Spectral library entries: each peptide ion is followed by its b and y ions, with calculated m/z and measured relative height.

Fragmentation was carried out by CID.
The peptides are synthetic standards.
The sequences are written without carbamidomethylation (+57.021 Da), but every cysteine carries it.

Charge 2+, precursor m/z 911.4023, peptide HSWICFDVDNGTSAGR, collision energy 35
303.1775 ... 2 [y(3)]
389.1779 ... 1 [y(8)^2]
390.2096 ... 4 [y(4)]
411.1775 ... 21 [b(3)]
491.2572 ... 4 [y(5)]
496.2256 ... 7 [y(10)^2]
523.2316 ... 1 [b(8)^2]
524.2616 ... 24 [b(4)]
548.2787 ... 17 [y(6)]
580.7451 ... 1 [b(9)^2]
637.7666 ... 3 [b(10)^2]
649.7751 ... 7 [y(12)^2]
662.3217 ... 92 [y(7)]
666.2773 ... 7 [b(11)^2]
684.2922 ... 21 [b(5)]
706.3171 ... 11 [y(13)^2]
716.8011 ... 2 [b(12)^2]
760.3171 ... 4 [b(13)^2]
777.3486 ... 45 [y(8)]
799.3568 ... 8 [y(14)^2]
824.3464 ... 3 [b(15)^2]
831.3607 ... 18 [b(6)]
876.4170 ... 72 [y(9)]
946.3876 ... 48 [b(7)]
991.4439 ... 37 [y(10)]
1045.4561 ... 16 [b(8)]
1138.5123 ... 55 [y(11)]
1160.4829 ... 59 [b(9)]
1274.5259 ... 17 [b(10)]
1298.5430 ... 100 [y(12)]
1331.5474 ... 4 [b(11)]
1411.6271 ... 65 [y(13)]
1432.5950 ... 8 [b(12)]
1519.6271 ... 5 [b(13)]
1590.6642 ... 2 [b(14)]
1597.7064 ... 64 [y(14)]
1647.6857 ... 5 [b(15)]
1684.7384 ... 13 [y(15)]

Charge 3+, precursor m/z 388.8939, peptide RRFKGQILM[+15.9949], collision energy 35
166.0532 ... 1 [y(1)]
294.6901 ... 1 [b(4)^2]
323.2008 ... 1 [b(5)^2]
392.2214 ... 1 [y(3)]
426.7360 ... 1 [y(7)^2]
500.3141 ... 100 [b(8)^2]
520.2800 ... 1 [y(4)]
577.3014 ... 1 [y(5)]
588.3729 ... 1 [b(4)]
645.3943 ... 1 [b(5)]
705.3964 ... 1 [y(6)]
773.4529 ... 1 [b(6)]
852.4648 ... 1 [y(7)]
886.5370 ... 1 [b(7)]

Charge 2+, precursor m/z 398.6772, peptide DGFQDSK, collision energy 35
147.1128 ... 10 [y(1)]
173.0557 ... 13 [b(2)]
234.1448 ... 48 [y(2)]
239.1188 ... 2 [y(4)^2]
312.6530 ... 26 [y(5)^2]
320.1241 ... 29 [b(3)]
341.1638 ... 9 [y(6)^2]
349.1718 ... 51 [y(3)]
448.1827 ... 8 [b(4)]
477.2303 ... 100 [y(4)]
563.2096 ... 31 [b(5)]
624.2988 ... 41 [y(5)]
650.2416 ... 7 [b(6)]
681.3203 ... 3 [y(6)]

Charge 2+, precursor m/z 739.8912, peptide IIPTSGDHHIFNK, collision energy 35
227.1754 ... 1 [b(2)]
261.1557 ... 1 [y(2)]
324.2282 ... 1 [b(3)]
398.2166 ... 1 [y(6)^2]
408.2242 ... 3 [y(3)]
411.2112 ... 1 [b(8)^2]
425.2758 ... 1 [b(4)]
455.7301 ... 1 [y(7)^2]
484.2408 ... 1 [y(8)^2]
512.3079 ... 1 [b(5)]
521.3082 ... 2 [y(4)]
527.7569 ... 2 [y(9)^2]
536.2827 ... 1 [b(10)^2]
569.3293 ... 1 [b(6)]
578.2807 ... 1 [y(10)^2]
609.8170 ... 3 [b(11)^2]
626.8071 ... 100 [y(11)^2]
658.3671 ... 2 [y(5)]
666.8384 ... 2 [b(12)^2]
683.3491 ... 3 [y(12)^2]
684.3563 ... 1 [b(7)]
795.4260 ... 6 [y(6)]
821.4152 ... 1 [b(8)]
910.4530 ... 1 [y(7)]
958.4741 ... 1 [b(9)]
967.4744 ... 2 [y(8)]
1054.5065 ... 2 [y(9)]
1071.5582 ... 3 [b(10)]
1155.5542 ... 1 [y(10)]
1218.6266 ... 2 [b(11)]
1252.6069 ... 12 [y(11)]
1332.6696 ... 1 [b(12)]
1365.6909 ... 1 [y(12)]